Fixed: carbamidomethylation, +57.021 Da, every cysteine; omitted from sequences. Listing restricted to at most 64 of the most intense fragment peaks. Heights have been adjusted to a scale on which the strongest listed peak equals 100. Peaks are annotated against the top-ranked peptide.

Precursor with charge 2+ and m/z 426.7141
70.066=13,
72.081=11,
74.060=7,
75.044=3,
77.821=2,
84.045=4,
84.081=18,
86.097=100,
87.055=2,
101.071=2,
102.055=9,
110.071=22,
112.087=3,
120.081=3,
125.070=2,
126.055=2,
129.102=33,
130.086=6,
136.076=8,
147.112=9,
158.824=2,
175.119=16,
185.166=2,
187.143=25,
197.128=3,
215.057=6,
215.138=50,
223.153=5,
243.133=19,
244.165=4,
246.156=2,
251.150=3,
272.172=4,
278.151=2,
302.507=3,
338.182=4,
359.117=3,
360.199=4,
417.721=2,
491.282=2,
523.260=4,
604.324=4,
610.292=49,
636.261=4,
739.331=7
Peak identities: 84.045 [immonium E-H2O]; 86.097 [immonium L/I]; 87.055 [immonium N]; 102.055 [immonium E]; 112.087 [immonium R-NH3]; 136.076 [immonium Y]; 175.119 [y1+]; 215.138 [a2+]; 243.133 [b2+]; 246.156 [y2+]; 360.199 [y3+]; 523.260 [y4+]; 610.292 [y5+]; 739.331 [y6+]
Candidates, best first:
1. LESYNAR, 99%
Molecular formula: C36H57N11O13
Theoretical neutral mass: 851.4137 Da
Precursor error: -0.1 ppm
Share of listed intensity explained: 56%
Cleavages seen: 6 of 6
Protein: Dipeptidyl peptidase 3 (100117644, A0A7M7H393)
Observed mass: 851.414 Da

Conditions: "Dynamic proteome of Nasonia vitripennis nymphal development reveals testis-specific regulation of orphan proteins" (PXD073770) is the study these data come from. Sample from Nasonia vitripennis. For digestion, trypsin was used. The spectra were recorded on Q Exactive HF.